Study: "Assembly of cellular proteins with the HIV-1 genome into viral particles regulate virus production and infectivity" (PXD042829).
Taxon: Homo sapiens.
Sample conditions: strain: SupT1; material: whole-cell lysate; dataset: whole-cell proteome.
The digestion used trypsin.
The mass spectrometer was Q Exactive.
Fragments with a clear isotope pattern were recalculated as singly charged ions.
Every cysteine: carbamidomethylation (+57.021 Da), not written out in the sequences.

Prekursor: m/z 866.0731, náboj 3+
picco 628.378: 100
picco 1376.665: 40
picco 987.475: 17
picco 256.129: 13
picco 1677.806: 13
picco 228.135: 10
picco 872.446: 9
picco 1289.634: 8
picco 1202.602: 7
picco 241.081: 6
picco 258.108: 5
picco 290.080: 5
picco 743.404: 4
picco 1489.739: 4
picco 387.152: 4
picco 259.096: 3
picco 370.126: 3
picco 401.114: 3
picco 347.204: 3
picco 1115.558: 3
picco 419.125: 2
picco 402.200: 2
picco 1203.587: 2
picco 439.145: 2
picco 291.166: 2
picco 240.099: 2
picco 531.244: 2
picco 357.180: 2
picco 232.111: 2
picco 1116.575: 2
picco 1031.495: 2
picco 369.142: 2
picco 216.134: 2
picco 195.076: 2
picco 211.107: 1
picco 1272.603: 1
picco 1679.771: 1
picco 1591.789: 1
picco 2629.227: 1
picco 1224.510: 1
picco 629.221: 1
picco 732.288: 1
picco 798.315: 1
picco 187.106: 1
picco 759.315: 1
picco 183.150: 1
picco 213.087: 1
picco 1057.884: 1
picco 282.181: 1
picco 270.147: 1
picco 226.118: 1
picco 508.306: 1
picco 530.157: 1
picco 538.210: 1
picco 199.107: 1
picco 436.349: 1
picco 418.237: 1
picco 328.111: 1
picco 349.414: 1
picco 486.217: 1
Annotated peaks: y3 (347.204) | y4 (418.237) | y6 (628.378) | y7 (743.404) | y8 (872.446) | y9 (987.475) | y11 (1202.602) | y12 (1289.634) | y13 (1376.665) | y14 (1489.739) | b4 (402.200) | b5 (531.244) | y12-NH3 (1272.603) | b3-H2O (256.129) | int SV (187.106) | int DP (213.087) | int SK (216.134) | int VQ (228.135) | int QE-H2O (240.099) | int QE (258.108) | int PLA (282.181) | int EC (290.080) | int QEE-H2O (369.142) | int QEE (387.152) | int EEC-H2O (401.114) | int EEC (419.125) | int VQEE (486.217)
Top candidate: SSVQEECVSTISSSKDEDPLAATR 99%
PTMs: only the fixed ones
Elemental formula: C104H174N30O45S
Calculated monoisotopic mass: 2595.1970 Da
Precursor mass error: +0.2 ppm
Intensity explained: 79%
Bonds covered: 12 of 23
Order not fixed by the main ion series: S1-Q4, E6-T10, S14-K15, P19-L20, A22-R24